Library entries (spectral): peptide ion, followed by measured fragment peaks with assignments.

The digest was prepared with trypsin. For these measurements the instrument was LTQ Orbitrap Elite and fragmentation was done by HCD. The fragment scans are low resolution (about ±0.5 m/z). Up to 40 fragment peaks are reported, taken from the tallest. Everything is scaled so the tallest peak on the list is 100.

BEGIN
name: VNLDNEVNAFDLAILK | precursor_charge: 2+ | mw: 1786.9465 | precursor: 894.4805
mass, Height, ion
147.08, 21, y1
169.09, 18, 
197.14, 17, b2-NH3
200.19, 15, 
214.14, 100, b2
228.12, 15, 
244.10, 16, 
260.21, 30, y2
327.17, 22, b3
343.21, 32, 
373.32, 23, y3
441.12, 14, 
442.21, 15, b4
444.31, 29, y4
448.17, 12, 
539.25, 15, b5-NH3
557.36, 29, y5
586.28, 13, 
632.28, 22, 
633.14, 13, 
640.28, 14, 
651.35, 14, 
668.40, 26, b6-NH3
672.48, 31, y6
685.39, 19, b6
728.42, 14, 
745.41, 12, 
819.52, 33, y7
820.54, 12, y7 isotope
890.56, 36, y8
891.54, 12, y8 isotope
1004.65, 93, y9
1005.61, 39, y9 isotope
1103.75, 77, y10
1104.70, 27, y10 isotope
1232.80, 29, y11
1346.77, 33, y12
1347.79, 13, y12 isotope
1461.84, 38, y13
1462.80, 24, y13 isotope
END
Estimated confidence: confident